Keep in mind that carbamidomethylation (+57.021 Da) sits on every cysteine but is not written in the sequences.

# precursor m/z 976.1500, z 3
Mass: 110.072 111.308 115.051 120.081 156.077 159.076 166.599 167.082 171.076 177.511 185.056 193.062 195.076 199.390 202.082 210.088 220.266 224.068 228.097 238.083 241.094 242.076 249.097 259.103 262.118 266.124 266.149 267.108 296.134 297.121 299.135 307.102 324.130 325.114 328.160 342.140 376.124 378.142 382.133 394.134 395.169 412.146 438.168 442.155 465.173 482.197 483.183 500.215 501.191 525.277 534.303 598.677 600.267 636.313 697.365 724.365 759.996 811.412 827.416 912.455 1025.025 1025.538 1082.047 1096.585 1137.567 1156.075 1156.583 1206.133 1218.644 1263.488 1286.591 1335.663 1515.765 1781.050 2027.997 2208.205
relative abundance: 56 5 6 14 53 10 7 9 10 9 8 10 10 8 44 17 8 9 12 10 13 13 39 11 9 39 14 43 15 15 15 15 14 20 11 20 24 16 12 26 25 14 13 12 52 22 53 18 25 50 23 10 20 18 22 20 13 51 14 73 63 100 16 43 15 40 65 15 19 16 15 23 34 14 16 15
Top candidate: SNGTSAVFNPSVLHYQQALTSAQLQQH [99%]
Mass error: -3.0 ppm
Explained intensity: 57%
Backbone bonds with an ion: 13 of 26
Source protein: Muscleblind-like protein 2 (MBNL2, Q5VZF2)
Protein positions: 287-313
Taxon: Homo sapiens
Residues whose order the peaks leave open: S1-N2, T4-F8, P10-H14, Y15-Q17, L24-Q26
Identified fragments: y9 1025.538 | y8 912.455 | y18^2+ 1025.025 | imm. H 110.072 | y1 156.077 | y7 811.412 | y4 525.277 | b2 202.082 | y2-NH3 267.108 | y10 1096.585 | y2-H2O 266.124 | y13 1515.765 | b6-NH3 501.191 | y3-NH3 395.169 | int PSVLH 534.303 | y12-NH3 1335.663 | int PSVLHY 697.365 | y6 724.365 | b4-H2O 342.140 | b7-NH3 600.267 | y5-NH3 636.313 | b6-H2O 500.215 | y19^2+ 1082.047 | int NPS 299.135 | b22^2+ 1137.567 | imm. F 120.081 | b3-H2O 241.094 | b3-NH3 242.076 | int QQA 328.160 | b3 259.103 | int GT 159.076 | int FN 262.118 | b2-NH3 185.056

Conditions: Sample species: Homo sapiens. Note that fragmentation was by HCD.